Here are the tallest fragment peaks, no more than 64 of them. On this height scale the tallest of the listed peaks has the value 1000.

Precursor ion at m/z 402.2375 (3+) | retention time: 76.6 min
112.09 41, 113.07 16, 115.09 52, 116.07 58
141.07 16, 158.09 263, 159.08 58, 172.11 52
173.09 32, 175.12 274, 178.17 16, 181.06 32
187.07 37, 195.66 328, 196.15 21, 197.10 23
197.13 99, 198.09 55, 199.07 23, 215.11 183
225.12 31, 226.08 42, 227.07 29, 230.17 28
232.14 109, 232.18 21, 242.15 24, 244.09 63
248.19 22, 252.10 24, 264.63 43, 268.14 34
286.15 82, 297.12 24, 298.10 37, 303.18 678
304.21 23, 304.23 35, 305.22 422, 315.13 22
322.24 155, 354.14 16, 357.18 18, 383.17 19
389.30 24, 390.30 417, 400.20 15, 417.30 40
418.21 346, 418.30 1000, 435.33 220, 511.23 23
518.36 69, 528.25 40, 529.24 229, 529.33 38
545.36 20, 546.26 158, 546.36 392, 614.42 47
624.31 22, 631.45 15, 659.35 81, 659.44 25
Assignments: 418.30 b1 | 303.18 y3 | 305.22 tag ion | 390.30 a1 | 546.36 b2 | 418.21 y4 | 175.12 y1 | 158.09 y1-NH3 | 529.24 y5-NH3 | 215.11 y2-NH3 | 546.26 y5 | 232.14 y2 | 286.15 y3-NH3 | 659.35 y6 | 518.36 a2 | 244.09 internal-QD | 159.08 internal-DA-CO | 264.63 y5-H2O 2+ | 112.09 imm. R-NH3 | 528.25 y5-H2O | 529.33 b2-NH3 | 187.07 internal-DA | 659.44 b3 | 242.15 internal-QL | 315.13 internal-QDA | 357.18 internal-LQD | 631.45 a3 | 400.20 y4-H2O
Ranked matches:
1) (+304.21)-IQLQDAGR (99%)
Chemical formula: C45[13C]7H90N14[15N]2O16 | Calculated monoisotopic mass: 1203.6896 Da | Error: +0.9 ppm | Intensity explained: 75% | Observed mass: 1203.691 Da | Stretches of unproven order: none

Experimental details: Species sampled: Mus musculus. Conditions of this sample: strain: Ts65Dn x B6C3F1 offspring; material: cerebral cortex synaptic fraction; extract: Triton-insoluble synaptic fraction. Peptides were generated by digestion with trypsin. Acquisition was done on Orbitrap Fusion.